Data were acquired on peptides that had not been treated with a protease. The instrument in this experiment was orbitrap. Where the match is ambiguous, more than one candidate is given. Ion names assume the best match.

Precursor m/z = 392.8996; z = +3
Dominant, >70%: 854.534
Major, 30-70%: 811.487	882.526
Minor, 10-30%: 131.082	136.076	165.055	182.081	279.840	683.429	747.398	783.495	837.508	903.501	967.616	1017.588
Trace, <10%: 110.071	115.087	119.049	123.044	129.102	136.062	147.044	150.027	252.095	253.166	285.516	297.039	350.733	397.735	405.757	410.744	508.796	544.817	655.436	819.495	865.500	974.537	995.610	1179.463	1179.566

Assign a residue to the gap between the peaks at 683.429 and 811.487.
Gap of 128.058 observed, consistent with residue mass 128.059 for glutamine (Q).

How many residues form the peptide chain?
9 residues long.

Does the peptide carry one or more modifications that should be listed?
Negative.

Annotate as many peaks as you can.
854.53 is a7, 882.53 is b7, 811.49 is b6, 136.08 is immonium Y, 967.62 is a8, 182.08 is y1, 683.43 is b5, 783.50 is a6, 995.61 is b8, 865.50 is b7-NH3, 655.44 is a5, 397.74 is b6-NH3++

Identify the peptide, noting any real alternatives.
- RRKIEQAIY | 99%

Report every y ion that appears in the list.
y1.